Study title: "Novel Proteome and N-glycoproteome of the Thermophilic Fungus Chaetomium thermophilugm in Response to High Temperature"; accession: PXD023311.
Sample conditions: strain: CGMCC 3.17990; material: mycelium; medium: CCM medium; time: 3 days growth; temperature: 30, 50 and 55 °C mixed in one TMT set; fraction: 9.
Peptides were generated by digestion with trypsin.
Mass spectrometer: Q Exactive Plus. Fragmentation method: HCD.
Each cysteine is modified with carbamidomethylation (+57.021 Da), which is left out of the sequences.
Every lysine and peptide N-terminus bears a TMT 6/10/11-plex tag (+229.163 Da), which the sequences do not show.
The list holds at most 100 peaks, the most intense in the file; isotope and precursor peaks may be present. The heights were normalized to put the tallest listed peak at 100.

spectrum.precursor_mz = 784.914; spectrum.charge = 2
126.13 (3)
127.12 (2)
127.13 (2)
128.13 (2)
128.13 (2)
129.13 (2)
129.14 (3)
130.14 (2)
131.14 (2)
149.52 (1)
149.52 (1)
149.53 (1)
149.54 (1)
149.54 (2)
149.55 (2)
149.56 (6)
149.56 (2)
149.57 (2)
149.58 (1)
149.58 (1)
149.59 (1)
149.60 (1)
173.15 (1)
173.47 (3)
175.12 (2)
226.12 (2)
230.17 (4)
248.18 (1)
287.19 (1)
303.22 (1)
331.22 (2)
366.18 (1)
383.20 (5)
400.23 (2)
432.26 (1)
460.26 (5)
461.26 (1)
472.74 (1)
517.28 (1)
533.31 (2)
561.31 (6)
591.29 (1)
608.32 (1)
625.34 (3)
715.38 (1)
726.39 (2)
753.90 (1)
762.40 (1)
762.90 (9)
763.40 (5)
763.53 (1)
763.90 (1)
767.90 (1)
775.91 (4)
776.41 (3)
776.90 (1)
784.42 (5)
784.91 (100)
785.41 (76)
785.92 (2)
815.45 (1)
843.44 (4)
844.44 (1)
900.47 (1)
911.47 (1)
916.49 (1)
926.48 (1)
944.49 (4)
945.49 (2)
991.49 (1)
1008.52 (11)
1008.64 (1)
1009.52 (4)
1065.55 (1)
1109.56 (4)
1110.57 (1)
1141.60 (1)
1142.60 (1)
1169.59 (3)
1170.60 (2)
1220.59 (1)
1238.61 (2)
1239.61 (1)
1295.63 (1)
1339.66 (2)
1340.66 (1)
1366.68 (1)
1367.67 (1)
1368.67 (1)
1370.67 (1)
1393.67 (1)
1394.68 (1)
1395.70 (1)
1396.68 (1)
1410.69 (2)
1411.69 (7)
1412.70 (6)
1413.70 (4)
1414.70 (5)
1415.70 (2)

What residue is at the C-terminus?
Arginine (R)

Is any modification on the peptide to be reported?
No reportable modification.

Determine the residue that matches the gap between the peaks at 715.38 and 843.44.
Difference 128.06, in line with glutamine (Q) (residue mass 128.06).

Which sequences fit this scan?
TETPGQTPQPQR
ID confidence: 0.99

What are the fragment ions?
m/z 175.12: y(1)
m/z 400.23: y(3)
m/z 625.34: y(5)
m/z 726.39: y(6)
m/z 911.47: y(8)
m/z 1008.52: y(9)
m/z 1109.56: y(10)
m/z 1238.61: y(11)
m/z 331.22: b(1)
m/z 460.26: b(2)
m/z 561.31: b(3)
m/z 715.38: b(5)
m/z 843.44: b(6)
m/z 944.49: b(7)
m/z 1169.59: b(9)
m/z 383.20: y(3)-NH3
m/z 608.32: y(5)-NH3
m/z 991.49: y(9)-NH3
m/z 1220.59: y(11)-H2O
m/z 926.48: b(7)-H2O
m/z 303.22: a(1)
m/z 432.26: a(2)
m/z 533.31: a(3)
m/z 815.45: a(6)
m/z 916.49: a(7)
m/z 1141.60: a(9)
m/z 775.91: prec-H2O++
m/z 784.91: prec++
m/z 226.12: int. PQ
m/z 230.17: cleaved tag
m/z 126.13: reporter
m/z 127.12: reporter
m/z 127.13: reporter
m/z 128.13: reporter
m/z 128.13: reporter
m/z 129.13: reporter
m/z 129.14: reporter
m/z 130.14: reporter
m/z 131.14: reporter
m/z 461.26: b(2) iso1
m/z 776.41: prec-H2O++ iso1
m/z 785.41: prec++ iso1
m/z 785.92: prec++ iso2
m/z 844.44: b(6) iso1
m/z 945.49: b(7) iso1
m/z 1009.52: y(9) iso1
m/z 1110.57: y(10) iso1
m/z 1142.60: a(9) iso1
m/z 1170.60: b(9) iso1
m/z 1239.61: y(11) iso1

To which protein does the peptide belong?
Nudix hydrolase domain-containing protein (CTHT_0071040, G0SFJ3, Chaetomium thermophilum), residues 354 to 365.